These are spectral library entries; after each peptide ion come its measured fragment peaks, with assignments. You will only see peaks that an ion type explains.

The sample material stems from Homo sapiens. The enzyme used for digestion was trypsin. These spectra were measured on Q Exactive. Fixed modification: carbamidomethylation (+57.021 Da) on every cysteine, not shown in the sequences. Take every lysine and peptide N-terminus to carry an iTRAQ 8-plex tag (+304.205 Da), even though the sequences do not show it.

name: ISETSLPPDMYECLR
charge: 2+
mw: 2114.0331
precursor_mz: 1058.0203
mzs: [1481.671, 1180.512, 1163.474, 935.535, 917.521, 907.539, 871.378, 822.447, 804.436, 794.451, 735.415, 717.403, 634.365, 505.323, 448.233, 418.292, 390.297, 175.119, 136.076]
intensities: [12, 71, 12, 42, 31, 23, 100, 42, 35, 13, 11, 12, 29, 15, 31, 76, 39, 52, 35]
ann: ["y12", "y9", "y9-NH3", "b6", "b6-H2O", "a6", "y6", "b5", "b5-H2O", "a5", "b4", "b4-H2O", "b3", "b2", "y3", "b1", "a1", "y1", "imm. Y"]
Assignment confidence: 0.99